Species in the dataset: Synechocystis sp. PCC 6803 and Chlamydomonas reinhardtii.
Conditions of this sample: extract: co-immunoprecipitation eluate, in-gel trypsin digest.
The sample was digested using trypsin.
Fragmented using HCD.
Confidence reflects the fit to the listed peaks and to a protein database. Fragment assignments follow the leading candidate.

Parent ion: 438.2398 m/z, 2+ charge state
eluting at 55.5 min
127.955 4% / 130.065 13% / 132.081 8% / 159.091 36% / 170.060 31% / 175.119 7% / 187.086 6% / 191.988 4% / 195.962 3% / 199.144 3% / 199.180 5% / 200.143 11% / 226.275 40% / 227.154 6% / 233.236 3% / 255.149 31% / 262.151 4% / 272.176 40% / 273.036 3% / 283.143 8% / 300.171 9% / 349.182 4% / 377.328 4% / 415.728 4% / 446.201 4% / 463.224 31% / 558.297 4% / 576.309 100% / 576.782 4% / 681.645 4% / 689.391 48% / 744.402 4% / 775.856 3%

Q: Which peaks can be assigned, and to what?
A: y1 (175.12) | y2 (262.15) | y3 (349.18) | y4 (463.22) | y5 (576.31) | y6 (689.39) | b2 (300.17) | y4-NH3 (446.20) | y5-H2O (558.30) | a2 (272.18) | immonium W (159.09)

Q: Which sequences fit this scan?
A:
  WLINSSR (prob. 99%)

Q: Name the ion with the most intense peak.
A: At m/z 576.309: y5, corresponding to the last 5 residues (INSSR), charge 1+.